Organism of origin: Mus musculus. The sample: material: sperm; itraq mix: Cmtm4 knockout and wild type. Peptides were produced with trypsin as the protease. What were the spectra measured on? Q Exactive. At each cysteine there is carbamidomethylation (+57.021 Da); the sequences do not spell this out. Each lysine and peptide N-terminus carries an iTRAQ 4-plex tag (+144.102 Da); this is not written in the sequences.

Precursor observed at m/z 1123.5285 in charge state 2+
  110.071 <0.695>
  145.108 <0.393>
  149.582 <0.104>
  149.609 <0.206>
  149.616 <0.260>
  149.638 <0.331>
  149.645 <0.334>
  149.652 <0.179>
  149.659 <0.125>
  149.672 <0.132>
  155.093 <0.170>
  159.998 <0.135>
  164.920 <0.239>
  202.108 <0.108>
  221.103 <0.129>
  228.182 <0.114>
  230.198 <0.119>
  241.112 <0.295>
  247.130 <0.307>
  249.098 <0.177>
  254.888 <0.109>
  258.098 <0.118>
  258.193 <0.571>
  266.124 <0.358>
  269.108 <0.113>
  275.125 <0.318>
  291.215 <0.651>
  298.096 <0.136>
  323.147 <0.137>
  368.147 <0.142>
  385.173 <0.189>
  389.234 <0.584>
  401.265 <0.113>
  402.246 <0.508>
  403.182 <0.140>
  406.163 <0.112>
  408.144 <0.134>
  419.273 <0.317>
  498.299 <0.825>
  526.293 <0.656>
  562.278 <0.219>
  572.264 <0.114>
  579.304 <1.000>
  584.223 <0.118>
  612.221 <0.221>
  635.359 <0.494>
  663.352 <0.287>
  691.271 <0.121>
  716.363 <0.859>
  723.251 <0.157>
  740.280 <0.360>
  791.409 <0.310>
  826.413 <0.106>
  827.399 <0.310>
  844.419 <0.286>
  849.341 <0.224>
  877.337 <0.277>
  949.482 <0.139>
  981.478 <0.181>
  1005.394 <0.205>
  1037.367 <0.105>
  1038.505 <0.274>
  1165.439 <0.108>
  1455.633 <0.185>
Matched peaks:
y(1) 291.215
y(2) 419.273
y(3) 579.304
y(4) 716.363
y(5) 844.419
y(6) 981.478
y(7) 1038.505
y(11) 1455.633
b(1) 258.193
b(2) 389.234
b(3) 526.293
b(4) 663.352
b(5) 791.409
y(2)-H2O 401.265
y(2)-NH3 402.246
y(3)-NH3 562.278
y(5)-NH3 827.399
a(1) 230.198
a(3) 498.299
a(4) 635.359
int. MH-CO 241.112
int. HH-CO 247.130
int. HQ 266.124
int. MH 269.108
int. HH 275.125
int. HC 298.096
int. HQG 323.147
int. HHQ 403.182
int. MHH 406.163
imm(H) 110.071
intact tag 145.108
Candidates, best first:
* LMHHQGECAGHQHCQK - highly likely, 90%
Modified residues: only the fixed ones
Monoisotopic mass: 2245.0295 Da
Explained intensity: 67%
Protein: F-actin-capping protein subunit alpha-3 (Capza3, P70190)
Position in protein: 43-58
Protein's organism: Mus musculus
Measured neutral mass: 2245.042 Da